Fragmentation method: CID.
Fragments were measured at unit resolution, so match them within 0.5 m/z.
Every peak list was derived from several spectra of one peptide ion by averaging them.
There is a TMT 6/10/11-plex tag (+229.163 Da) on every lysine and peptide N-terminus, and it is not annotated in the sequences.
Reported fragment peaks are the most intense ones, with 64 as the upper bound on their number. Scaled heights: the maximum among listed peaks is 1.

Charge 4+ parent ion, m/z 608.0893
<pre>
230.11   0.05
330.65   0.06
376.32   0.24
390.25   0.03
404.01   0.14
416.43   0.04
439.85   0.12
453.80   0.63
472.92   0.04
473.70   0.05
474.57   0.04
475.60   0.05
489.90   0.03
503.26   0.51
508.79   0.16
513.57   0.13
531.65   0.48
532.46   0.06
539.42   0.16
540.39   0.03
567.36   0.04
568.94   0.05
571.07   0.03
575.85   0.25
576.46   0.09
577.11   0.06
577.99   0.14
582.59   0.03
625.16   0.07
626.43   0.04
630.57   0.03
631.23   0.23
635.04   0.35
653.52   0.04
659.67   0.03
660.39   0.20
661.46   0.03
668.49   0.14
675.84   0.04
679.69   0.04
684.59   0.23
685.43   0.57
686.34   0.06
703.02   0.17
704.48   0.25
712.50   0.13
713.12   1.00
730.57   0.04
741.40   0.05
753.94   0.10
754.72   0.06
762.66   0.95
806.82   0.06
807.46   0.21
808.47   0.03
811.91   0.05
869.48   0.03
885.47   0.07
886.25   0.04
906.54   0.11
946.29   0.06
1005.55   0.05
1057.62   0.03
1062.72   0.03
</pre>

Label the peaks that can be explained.
376.32: y1, 539.42: y2, 668.49: y3, 513.57: y4++, 577.99: y5++, 635.04: y6++, 684.59: y7++, 713.12: y8++, 762.66: y9++, 508.79: y9+++, 416.43: b2, 660.39: b4, 807.46: b5, 906.54: b6, 453.80: b6++, 1005.55: b7, 503.26: b7++, 1062.72: b8, 531.65: b8++, 703.02: b11++, 946.29: b13++, 540.39: y2 M+1, 661.46: b4 M+1, 808.47: b5 M+1

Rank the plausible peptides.
DAPM[+15.9949]FVVGVNEKEYK (very strong, 99%)

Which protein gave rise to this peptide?
Glyceraldehyde-3-phosphate dehydrogenase 3, cytosolic (GAPC3, Q43247), residues 129 to 143.